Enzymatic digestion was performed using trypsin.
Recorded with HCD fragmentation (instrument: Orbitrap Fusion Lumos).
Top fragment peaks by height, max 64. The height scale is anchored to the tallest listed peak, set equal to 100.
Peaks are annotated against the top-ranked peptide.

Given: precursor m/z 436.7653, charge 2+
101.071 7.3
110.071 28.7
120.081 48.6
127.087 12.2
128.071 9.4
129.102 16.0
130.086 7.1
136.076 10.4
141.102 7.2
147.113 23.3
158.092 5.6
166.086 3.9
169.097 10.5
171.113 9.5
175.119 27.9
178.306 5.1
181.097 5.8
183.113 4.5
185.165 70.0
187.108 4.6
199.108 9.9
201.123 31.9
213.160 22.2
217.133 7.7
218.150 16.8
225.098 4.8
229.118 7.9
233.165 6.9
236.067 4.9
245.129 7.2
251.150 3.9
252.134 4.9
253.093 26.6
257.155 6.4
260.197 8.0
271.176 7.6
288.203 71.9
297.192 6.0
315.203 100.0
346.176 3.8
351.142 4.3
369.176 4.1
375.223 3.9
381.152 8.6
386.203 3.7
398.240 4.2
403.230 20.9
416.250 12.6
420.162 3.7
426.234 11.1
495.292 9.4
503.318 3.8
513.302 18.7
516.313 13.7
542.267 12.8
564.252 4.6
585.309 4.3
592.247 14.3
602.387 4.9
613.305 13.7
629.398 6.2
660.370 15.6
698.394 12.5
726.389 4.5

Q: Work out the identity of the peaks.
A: 147.113 is y1, 218.150 is y2, 315.203 is y3, 416.250 is y4, 513.302 is y5, 257.155 is y5 2+, 660.370 is y6, 213.160 is b2, 129.102 is y1-H2O, 130.086 is y1-NH3, 201.123 is y2-NH3, 297.192 is y3-H2O, 398.240 is y4-H2O, 495.292 is y5-H2O, 185.165 is a2, 141.102 is internal-PA-CO, 169.097 is internal-PA, 171.113 is internal-PT-CO, 181.097 is internal-PT-H2O, 199.108 is internal-PT, 217.133 is internal-FP-CO, 245.129 is internal-FP, 346.176 is internal-FPT, 120.081 is immonium F

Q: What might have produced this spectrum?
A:
1) VLFPTPAK (99%)

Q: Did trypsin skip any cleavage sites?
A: There are none.

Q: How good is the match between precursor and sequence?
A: Error -0.8 ppm vs. calculated m/z 436.7656.

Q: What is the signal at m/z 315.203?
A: Peak m/z 315.203 -> y3: the last 3 residues (PAK), charge 1+.

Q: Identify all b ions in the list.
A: b2.